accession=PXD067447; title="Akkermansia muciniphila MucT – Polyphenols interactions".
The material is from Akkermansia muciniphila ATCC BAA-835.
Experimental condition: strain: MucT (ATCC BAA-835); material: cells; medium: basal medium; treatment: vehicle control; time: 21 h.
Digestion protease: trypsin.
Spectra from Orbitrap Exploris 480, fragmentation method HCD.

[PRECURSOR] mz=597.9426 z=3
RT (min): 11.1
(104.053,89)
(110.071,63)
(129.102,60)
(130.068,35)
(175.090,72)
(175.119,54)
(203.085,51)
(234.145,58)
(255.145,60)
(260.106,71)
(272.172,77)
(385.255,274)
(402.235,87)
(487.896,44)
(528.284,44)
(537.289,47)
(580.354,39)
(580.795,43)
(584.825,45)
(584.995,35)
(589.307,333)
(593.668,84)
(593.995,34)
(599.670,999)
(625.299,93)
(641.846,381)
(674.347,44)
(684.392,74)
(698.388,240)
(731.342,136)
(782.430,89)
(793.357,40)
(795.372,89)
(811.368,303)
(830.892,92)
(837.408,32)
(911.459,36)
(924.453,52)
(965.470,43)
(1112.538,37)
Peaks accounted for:
mz,ion
175.119,y1
272.172,y2
537.289,y4
674.347,y5
837.408,y6
965.470,y7
1112.538,y8
625.299,y9++
731.342,y11++
795.372,y13++
830.892,y14++
203.085,b2
260.106,b3
255.145,y2-NH3
175.090,a2
104.053,immonium M
110.071,immonium H
Leading candidate: MAGAPDHFQYHHQPR
Conf.: firm
Elemental formula: C79H110N26O21S
Calculated monoisotopic mass: 1790.8060 Da
Mass error: +0.0 ppm
Explained intensity: 25%
Cleavages seen: 12 of 14
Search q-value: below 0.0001
Probable second peptide in the scan: QRENAPDIPR (2+, m/z 598.31): y3 385.255, b7 811.368, y8 911.459, b8 924.453